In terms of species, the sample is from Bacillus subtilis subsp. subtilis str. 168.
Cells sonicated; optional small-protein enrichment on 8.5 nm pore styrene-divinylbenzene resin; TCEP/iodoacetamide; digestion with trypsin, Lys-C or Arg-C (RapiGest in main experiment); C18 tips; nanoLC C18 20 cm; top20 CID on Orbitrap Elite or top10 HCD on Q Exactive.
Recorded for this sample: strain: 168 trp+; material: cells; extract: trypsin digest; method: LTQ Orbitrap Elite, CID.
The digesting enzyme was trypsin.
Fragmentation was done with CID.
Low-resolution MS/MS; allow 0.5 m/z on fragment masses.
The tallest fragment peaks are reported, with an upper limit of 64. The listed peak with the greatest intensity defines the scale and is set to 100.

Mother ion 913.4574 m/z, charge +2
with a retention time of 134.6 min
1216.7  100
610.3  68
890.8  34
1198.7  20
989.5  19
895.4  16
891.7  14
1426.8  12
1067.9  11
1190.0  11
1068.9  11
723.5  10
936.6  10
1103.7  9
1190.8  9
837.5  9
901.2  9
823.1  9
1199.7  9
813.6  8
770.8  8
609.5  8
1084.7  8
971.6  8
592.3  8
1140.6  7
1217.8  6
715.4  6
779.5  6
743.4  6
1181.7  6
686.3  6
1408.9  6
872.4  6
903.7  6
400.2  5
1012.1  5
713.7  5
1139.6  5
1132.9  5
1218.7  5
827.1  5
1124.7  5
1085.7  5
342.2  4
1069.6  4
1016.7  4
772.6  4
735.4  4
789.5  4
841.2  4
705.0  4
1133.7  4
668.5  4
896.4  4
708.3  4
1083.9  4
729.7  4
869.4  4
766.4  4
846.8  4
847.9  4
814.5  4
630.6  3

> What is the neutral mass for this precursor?
1824.900 Da; that is (m/z − 1.00728) times 2.

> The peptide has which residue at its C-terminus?
The residue is tyrosine (Y).

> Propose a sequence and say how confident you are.
EALDKEGFVNIPIMSY
Reliability: confident, 99%
Next best: none

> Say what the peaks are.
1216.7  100 b11
610.3  68 y5
890.8  34 ?
1198.7  20 b11-H2O
989.5  19 b9
895.4  16 ?
891.7  14 ?
1426.8  12 b13
1067.9  11 ?
1190.0  11 ?
1068.9  11 ?
723.5  10 y6
936.6  10 y8
1103.7  9 b10
1190.8  9 ?
837.5  9 y7
901.2  9 ?
823.1  9 b15 2+
1199.7  9 ?
813.6  8 y14 2+
770.8  8 ?
609.5  8 ?
1084.7  8 ?
971.6  8 b9-H2O
592.3  8 y5-H2O
1140.6  7 y10
1217.8  6 b11 isotope
715.4  6 a7
779.5  6 ?
743.4  6 b7
1181.7  6 ?
686.3  6 b6
1408.9  6 b13-H2O
872.4  6 b8-H2O
903.7  6 ?
400.2  5 y3
1012.1  5 ?
713.7  5 ?
1139.6  5 ?
1132.9  5 ?
1218.7  5 ?
827.1  5 ?
1124.7  5 ?
1085.7  5 ?
342.2  4 ?
1069.6  4 ?
1016.7  4 ?
772.6  4 ?
735.4  4 ?
789.5  4 ?
841.2  4 ?
705.0  4 ?
1133.7  4 ?
668.5  4 b6-H2O
896.4  4 ?
708.3  4 ?
1083.9  4 ?
729.7  4 ?
869.4  4 ?
766.4  4 ?
846.8  4 ?
847.9  4 ?
814.5  4 ?
630.6  3 ?

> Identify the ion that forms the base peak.
The peak at m/z 1216.7 is b11: the first 11 residues (EALDKEGFVNI), charge 1+.

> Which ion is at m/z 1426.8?
That peak, m/z 1426.8, is b13: the first 13 residues (EALDKEGFVNIPI), charge 1+.

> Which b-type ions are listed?
b6, b7, b9, b10, b11, b13 and b15.

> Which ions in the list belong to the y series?
y3, y5, y6, y7, y8, y10 and y14.